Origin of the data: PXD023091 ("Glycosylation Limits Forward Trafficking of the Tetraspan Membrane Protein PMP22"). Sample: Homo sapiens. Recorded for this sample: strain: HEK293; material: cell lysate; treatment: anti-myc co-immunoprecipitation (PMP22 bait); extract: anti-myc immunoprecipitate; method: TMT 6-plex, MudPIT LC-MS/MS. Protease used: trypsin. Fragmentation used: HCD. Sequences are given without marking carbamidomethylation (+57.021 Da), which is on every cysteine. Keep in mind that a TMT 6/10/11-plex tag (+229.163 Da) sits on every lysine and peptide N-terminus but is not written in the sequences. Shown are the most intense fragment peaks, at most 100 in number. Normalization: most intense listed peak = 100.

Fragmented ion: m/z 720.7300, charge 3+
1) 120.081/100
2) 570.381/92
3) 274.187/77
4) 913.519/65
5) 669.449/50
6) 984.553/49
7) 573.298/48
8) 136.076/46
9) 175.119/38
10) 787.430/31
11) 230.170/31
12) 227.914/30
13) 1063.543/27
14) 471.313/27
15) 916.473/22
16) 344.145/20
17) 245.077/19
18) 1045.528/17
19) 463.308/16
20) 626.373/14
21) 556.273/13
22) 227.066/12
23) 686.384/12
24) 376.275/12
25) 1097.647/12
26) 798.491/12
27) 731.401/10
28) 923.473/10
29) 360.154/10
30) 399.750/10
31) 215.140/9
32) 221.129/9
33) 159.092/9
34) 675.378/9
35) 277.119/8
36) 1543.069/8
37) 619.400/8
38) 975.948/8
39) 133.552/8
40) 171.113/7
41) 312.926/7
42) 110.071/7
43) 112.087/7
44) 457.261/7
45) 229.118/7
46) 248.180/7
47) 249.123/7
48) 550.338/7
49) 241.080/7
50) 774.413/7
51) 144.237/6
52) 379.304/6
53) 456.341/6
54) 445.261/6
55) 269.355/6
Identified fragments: {"immonium R-NH3": 112.087, "immonium F": 120.081, "GL internal": 171.113, "y1+": 175.119, "TL internal": 215.140, "ED-H2O internal": 227.066, "VE internal": 229.118, "cleaved tag": 230.170, "ED internal": 245.077, "FE-CO internal": 249.123, "y2+": 274.187, "FE internal": 277.119, "VED internal": 344.145, "b3+": 471.313, "y5-NH3+": 556.273, "b4+": 570.381, "y5+": 573.298, "b5+": 669.449, "y6+": 686.384, "y7+": 787.430, "b6+": 798.491, "b7+": 913.519, "y8+": 916.473, "b8+": 984.553, "y9-H2O+": 1045.528, "y9+": 1063.543, "b9+": 1097.647}
Suggested sequence: AGLVVEDALFETLPSDVR
Estimated probability: 0.99
Modifications: only the fixed ones | Monoisotopic mass: 2159.1677 Da | Share of listed intensity explained: 73% | Bonds covered: 13 of 17 | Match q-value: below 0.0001 | Organism: Homo sapiens | Precursor neutral mass: 2159.168 Da